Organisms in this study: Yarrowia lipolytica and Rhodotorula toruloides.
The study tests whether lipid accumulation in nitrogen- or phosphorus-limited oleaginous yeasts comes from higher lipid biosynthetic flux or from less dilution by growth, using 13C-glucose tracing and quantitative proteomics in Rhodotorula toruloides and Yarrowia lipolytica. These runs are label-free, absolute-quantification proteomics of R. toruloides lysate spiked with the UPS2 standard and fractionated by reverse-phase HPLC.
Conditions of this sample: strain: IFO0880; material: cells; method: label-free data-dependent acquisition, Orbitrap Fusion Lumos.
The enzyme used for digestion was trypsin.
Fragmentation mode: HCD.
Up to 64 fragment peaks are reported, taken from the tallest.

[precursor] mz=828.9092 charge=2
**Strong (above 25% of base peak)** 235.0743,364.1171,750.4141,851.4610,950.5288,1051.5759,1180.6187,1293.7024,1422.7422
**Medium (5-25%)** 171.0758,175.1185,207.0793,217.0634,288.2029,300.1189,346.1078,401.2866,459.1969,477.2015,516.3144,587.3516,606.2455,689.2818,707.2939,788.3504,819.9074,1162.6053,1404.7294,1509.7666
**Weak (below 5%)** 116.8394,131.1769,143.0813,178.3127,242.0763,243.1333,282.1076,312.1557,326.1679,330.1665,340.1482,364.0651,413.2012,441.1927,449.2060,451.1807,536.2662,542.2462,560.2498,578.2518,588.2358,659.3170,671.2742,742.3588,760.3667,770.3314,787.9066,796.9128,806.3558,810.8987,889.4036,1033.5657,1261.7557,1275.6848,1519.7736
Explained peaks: {"175.1185": "y1 +R", "288.2029": "y2 +L", "401.2866": "y3 +I", "516.3144": "y4 +D", "587.3516": "y5 +A", "750.4141": "y6 +Y", "851.4610": "y7 +T", "950.5288": "y8 +V", "1051.5759": "y9 +T", "1180.6187": "y10 +E", "1293.7024": "y11 +L", "1422.7422": "y12 +E", "1509.7666": "y13 +S", "235.0743": "b2 +M[+15.9949]S", "364.1171": "b3 +E", "477.2015": "b4 +L", "606.2455": "b5 +E", "707.2939": "b6 +T", "806.3558": "b7 +V", "1033.5657": "y9-H2O", "1162.6053": "y10-H2O", "1275.6848": "y11-H2O", "1404.7294": "y12-H2O", "171.0758": "b2-CH4SO", "217.0634": "b2-H2O", "300.1189": "b3-CH4SO", "346.1078": "b3-H2O", "413.2012": "b4-CH4SO", "542.2462": "b5-CH4SO", "588.2358": "b5-H2O", "689.2818": "b6-H2O", "742.3588": "b7-CH4SO", "788.3504": "b7-H2O", "889.4036": "b8-H2O", "207.0793": "a2", "449.2060": "a4", "578.2518": "a5", "796.9128": "parent-CH4SO++", "819.9074": "parent-H2O++", "243.1333": "int. EL", "312.1557": "int. SEL-H2O", "330.1665": "int. SEL", "451.1807": "int. TYAD"}
Proposed sequence: M[+15.9949]SELETVTYADILR (99%)
Modified residues: oxidation on M1; Formula: C71H117N17O26S; Theoretical neutral mass: 1655.8076 Da; Explained intensity: 93%; Cleavages seen: 13 of 13; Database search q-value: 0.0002; Order not fixed by the main ion series: none